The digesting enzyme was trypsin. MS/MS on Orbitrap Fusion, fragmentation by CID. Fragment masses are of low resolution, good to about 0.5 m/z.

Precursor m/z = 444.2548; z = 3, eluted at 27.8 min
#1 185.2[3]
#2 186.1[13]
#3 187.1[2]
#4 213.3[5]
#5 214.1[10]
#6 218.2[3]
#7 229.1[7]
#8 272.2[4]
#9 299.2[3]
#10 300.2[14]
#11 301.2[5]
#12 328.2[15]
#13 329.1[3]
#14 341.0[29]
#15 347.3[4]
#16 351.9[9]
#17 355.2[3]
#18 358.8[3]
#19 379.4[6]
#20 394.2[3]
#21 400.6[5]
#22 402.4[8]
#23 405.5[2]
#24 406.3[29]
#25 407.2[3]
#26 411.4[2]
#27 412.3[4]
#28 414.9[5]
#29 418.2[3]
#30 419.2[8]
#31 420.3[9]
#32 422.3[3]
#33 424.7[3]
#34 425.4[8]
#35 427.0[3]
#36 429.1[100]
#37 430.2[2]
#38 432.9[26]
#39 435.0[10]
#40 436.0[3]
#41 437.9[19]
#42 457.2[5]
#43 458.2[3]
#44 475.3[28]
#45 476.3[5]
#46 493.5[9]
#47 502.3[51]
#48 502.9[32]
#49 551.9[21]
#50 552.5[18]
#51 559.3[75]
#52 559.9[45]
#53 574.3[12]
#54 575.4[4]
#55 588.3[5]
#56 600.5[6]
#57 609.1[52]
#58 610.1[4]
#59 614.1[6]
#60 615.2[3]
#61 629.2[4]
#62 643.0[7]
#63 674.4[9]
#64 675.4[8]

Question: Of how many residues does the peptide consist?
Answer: A total of 14 residues.

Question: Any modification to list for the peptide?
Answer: No, there is none to report.

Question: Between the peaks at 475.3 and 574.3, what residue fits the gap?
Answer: The residue matching the gap of 99.0 is valine (V), residue mass 99.1.

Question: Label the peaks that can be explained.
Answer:
347.3	y3
418.2	y4
475.3	y5
574.3	y6
351.9	y7²⁺
437.9	y9²⁺
502.3	y10²⁺
551.9	y11²⁺
609.1	y12²⁺
406.3	y12³⁺
328.2	b4
629.2	b7
429.1	b9²⁺
300.2	a4
476.3	y5 iso1
575.4	y6 iso1

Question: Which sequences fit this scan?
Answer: GGNVEATKVGALSK
Estimated confidence: 99%
Competing matches: none close

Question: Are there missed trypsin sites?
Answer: The peptide has 1, after K8.

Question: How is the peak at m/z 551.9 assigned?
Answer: At m/z 551.9 the ion is y11²⁺, which denotes the last 11 residues (VEATKVGALSK), charge 2+.

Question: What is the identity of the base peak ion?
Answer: m/z 429.1 is assigned as b9²⁺, that is, the first 9 residues (GGNVEATKV), charge 2+.